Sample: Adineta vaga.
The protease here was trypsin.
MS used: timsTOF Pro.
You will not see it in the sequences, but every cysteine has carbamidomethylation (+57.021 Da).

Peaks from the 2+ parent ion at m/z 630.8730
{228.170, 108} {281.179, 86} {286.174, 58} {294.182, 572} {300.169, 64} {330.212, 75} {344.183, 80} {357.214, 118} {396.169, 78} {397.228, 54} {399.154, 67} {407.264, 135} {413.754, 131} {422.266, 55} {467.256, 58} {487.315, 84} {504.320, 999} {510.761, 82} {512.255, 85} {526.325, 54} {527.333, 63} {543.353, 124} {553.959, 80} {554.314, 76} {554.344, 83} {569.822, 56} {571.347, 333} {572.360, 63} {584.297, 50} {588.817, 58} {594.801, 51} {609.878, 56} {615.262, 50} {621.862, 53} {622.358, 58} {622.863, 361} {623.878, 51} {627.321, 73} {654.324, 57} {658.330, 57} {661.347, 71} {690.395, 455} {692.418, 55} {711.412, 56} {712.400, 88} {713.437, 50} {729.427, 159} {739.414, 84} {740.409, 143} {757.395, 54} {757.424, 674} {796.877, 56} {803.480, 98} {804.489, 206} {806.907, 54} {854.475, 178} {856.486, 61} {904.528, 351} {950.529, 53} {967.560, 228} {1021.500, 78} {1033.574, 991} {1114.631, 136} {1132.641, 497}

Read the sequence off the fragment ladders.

Converting the precursor at m/z 630.8730 (2+) to neutral mass gives 1259.731 Da.

y ladder (C-terminus first), start = water + proton (19.018):
y2 294.182: +275.164 = a gap, perhaps F + K
y3 407.264: +113.082 = L/I
y4 504.320: +97.056 = P
y5 690.395: +186.075 = W
y6 803.480: +113.085 = L/I
y7 904.528: +101.048 = T
y8 1033.574: +129.046 = E
y9 1132.641: +99.067 = V
What is left from the last y ion to MH+: 128.10 = K

b series read N-terminus first; origin at a proton (1.007):
b2 228.170: +227.163 = a gap, perhaps K + V
b3 357.214: +129.044 = E
b5 571.347: +214.133 = a gap, perhaps L/I + T
b6 757.424: +186.077 = W
b7 854.475: +97.051 = P
b8 967.560: +113.085 = L/I
b9 1114.631: +147.071 = F
MH+ minus water minus the last b ion: 128.10 = K

The spectrum matches KVETLWPIFK, whose calculated mass is 1259.728 Da. The masses do not tell L from I, so that choice is not read from the ladders.

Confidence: 99%
Annotated peaks:
228.170: b2
286.174: b5 2+
294.182: y2
300.169: int LW
344.183: int ETL
357.214: b3
407.264: y3
504.320: y4
543.353: a5
554.314: b5-NH3
571.347: b5
621.862: p-H2O 2+
622.358: p-NH3 2+
690.395: y5
729.427: a6
739.414: b6-H2O
757.424: b6
803.480: y6
854.475: b7
904.528: y7
950.529: b8-NH3
967.560: b8
1033.574: y8
1114.631: b9
1132.641: y9